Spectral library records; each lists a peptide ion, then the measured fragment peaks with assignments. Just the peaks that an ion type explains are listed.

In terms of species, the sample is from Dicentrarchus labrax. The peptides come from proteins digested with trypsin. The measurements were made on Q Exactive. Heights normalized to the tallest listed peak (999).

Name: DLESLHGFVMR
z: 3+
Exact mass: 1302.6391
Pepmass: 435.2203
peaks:
102.055; 31 <imm(E)>,
104.053; 25 <imm(M)>,
110.072; 529 <imm(H)>,
120.081; 44 <imm(F)>,
158.092; 26 <y1-NH3>,
175.119; 121 <y1>,
195.088; 42 <internal-HG>,
199.071; 47 <internal-ES-H2O>,
201.123; 999 <a2>,
217.082; 36 <internal-ES>,
229.118; 92 <b2>,
251.150; 31 <internal-LH>,
289.133; 51 <y2-NH3>,
304.165; 36 <internal-GFV>,
306.159; 50 <y2>,
320.172; 22 <internal-SLH-H2O>,
338.181; 22 <internal-SLH>,
373.692; 308 <y6++>,
405.228; 58 <y3>,
473.750; 44 <y8++>,
529.266; 111 <y9-H2O++>,
538.271; 47 <y9++>,
552.296; 83 <y4>,
609.317; 615 <y5>,
746.376; 183 <y6>,
859.459; 22 <y7>
Conf.: 99%

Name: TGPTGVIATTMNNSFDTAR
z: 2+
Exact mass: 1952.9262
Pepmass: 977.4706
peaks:
175.119; 138 <y1>,
256.129; 221 <b3>,
347.203; 287 <y3>,
355.197; 206 <internal-PTGV>,
396.188; 221 <b5-H2O>,
485.269; 145 <a6>,
495.256; 348 <b6-H2O>,
513.268; 242 <b6>,
679.376; 240 <b8-H2O>,
924.417; 145 <y8>,
1055.458; 180 <y9>,
1156.502; 386 <y10>,
1257.555; 519 <y11>,
1328.586; 999 <y12>,
1441.676; 646 <y13>
Conf.: 99%